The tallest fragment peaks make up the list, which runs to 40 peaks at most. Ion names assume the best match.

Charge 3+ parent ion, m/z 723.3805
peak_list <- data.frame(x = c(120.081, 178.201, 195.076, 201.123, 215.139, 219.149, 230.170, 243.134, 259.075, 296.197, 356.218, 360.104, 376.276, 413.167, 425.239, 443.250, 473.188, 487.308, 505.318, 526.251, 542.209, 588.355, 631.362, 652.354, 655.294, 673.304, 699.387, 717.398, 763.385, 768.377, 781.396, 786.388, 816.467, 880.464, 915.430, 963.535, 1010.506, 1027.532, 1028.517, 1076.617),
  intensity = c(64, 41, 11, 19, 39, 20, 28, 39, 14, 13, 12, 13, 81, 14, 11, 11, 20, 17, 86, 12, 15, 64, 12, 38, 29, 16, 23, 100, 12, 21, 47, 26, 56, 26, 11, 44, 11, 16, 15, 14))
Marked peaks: imm(F) = 120.081, internal LS = 201.123, a2 = 215.139, cleaved tag = 230.170, b2 = 243.134, internal LLE = 356.218, internal EDD = 360.104, y1 = 376.276, internal SLLE = 443.250, b4 = 473.188, y2-H2O = 487.308, y2 = 505.318, y3-CH4SO = 588.355, y3 = 652.354, b6-H2O = 655.294, b6 = 673.304, y4-CH4SO = 717.398, y4-H2O = 763.385, b7-H2O = 768.377, y4 = 781.396, b7 = 786.388, y5-CH4SO = 816.467, y5 = 880.464, y6-CH4SO = 963.535, b9-H2O = 1010.506, y6 = 1027.532, b9 = 1028.517, y7-CH4SO = 1076.617
Peptide call: LEDDLSLLEIFVEM[+15.9949]EK[+229.1629], 0.99
Mods: oxidation on M14 and a TMT 6/10/11-plex tag on K16
Chemical formula: C94[13C]4H159N18[15N]O33S
Mass error: +1.1 ppm
Share of listed intensity explained: 83%
Backbone bonds with an ion: 11 of 15
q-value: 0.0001
From protein: Caspase-8 (Casp8, O89110)
Precursor neutral mass: 2167.120 Da
Order not fixed by the main ion series: L1-E2, L5-S6, L8-E9

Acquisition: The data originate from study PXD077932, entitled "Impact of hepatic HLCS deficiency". Origin (species): Mus musculus. Sample details: run type: fraction series; material: liver; genotype: Hlcs floxed; time: 24 h fasted; tmt mix: eGFP-injected control and iCre-injected Hlcs liver knockout; fraction: 18. The enzyme used for digestion was trypsin. Setup: Orbitrap Fusion Lumos, HCD.